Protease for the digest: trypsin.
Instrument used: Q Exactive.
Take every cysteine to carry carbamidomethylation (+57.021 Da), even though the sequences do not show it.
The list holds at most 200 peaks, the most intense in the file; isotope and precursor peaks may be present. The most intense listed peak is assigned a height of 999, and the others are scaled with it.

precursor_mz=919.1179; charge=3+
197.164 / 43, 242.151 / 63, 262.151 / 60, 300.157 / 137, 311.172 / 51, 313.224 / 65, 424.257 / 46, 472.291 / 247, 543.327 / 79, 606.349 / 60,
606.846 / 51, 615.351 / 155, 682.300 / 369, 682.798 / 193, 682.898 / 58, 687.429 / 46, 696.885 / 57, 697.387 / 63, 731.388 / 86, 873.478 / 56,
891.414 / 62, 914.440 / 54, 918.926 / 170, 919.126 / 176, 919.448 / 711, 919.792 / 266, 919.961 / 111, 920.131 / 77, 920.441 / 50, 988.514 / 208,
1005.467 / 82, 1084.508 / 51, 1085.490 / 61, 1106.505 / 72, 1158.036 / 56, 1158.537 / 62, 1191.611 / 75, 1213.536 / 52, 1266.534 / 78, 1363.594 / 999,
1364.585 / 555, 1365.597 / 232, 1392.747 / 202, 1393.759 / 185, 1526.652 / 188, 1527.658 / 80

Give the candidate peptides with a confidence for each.
KALQFVDADKLYPCTNCGMAPLSR 0.99

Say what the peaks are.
[(1363.59, "y12"), (682.30, "y12++"), (472.29, "y4"), (988.51, "b9"), (1392.75, "b12"), (682.80, "y12++ M+1"), (1526.65, "y13"), (1393.76, "b12 M+1"), (615.35, "b11++"), (731.39, "y7"), (1005.47, "y9"), (1527.66, "y13 M+1"), (543.33, "y5"), (1266.53, "y11"), (1106.51, "y10"), (313.22, "b3"), (242.15, "int LQ"), (697.39, "b12++ M+1"), (891.41, "y8"), (1158.54, "y20++ M+1"), (262.15, "y2"), (606.35, "b11-H2O++"), (696.89, "b12++"), (873.48, "b8"), (1158.04, "y20++"), (1213.54, "y21-NH3++"), (606.85, "b11-H2O++ M+1"), (1084.51, "y19++"), (687.43, "b6"), (424.26, "b4-NH3")]

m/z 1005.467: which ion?
The ion y9 gives the peak at m/z 1005.467; it corresponds to the last 9 residues (NCGMAPLSR), charge 1+.

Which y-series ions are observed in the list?
y2, y4, y5, y7, y8, y9, y10, y11, y12, y13, y19 and y20.

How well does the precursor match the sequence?
Calc. m/z 919.1170, error +1.0 ppm.